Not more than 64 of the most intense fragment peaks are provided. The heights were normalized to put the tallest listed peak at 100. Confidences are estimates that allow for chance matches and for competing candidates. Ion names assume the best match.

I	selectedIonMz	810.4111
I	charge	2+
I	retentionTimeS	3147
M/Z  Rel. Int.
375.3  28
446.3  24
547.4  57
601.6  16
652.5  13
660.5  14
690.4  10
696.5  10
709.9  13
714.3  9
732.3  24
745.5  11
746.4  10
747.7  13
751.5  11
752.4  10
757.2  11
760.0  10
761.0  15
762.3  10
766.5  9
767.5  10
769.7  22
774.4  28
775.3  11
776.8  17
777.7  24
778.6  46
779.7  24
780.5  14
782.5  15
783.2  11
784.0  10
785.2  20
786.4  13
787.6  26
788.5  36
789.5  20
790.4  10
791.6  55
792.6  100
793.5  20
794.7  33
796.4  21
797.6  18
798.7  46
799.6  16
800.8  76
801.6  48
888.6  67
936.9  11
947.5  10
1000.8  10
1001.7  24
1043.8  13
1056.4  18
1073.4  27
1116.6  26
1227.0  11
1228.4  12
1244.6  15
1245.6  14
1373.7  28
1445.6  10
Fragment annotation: [(375.3, "y(3)"), (446.3, "y(4)"), (547.4, "y(5)"), (660.5, "y(6)"), (714.3, "b(6)-H2O"), (732.3, "b(6)"), (761.0, "y(13)++"), (774.4, "y(7)"), (775.3, "y(7) 13C"), (888.6, "y(8)"), (1001.7, "y(9)"), (1056.4, "b(9)-NH3"), (1073.4, "b(9)"), (1116.6, "y(10)"), (1244.6, "y(11)"), (1373.7, "y(12)"), (1445.6, "b(13)")]
Best hit: VM(+15.99)EQDINNLTASIR
Reliability: 99%
Chemical formula: C66H114N20O25S; Calculated mass: 1618.7985 Da; Precursor mass error: +5.7 ppm; Explained intensity: 30%; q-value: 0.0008; Observed mass: 1618.808 Da

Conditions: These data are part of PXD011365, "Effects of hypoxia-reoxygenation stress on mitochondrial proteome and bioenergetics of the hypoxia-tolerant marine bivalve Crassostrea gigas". The biological material was derived from Magallana gigas. Sample conditions: material: gill mitochondria. The proteins had been digested by trypsin. The spectra were recorded with CID fragmentation. Fragment m/z values are accurate only to about 0.5.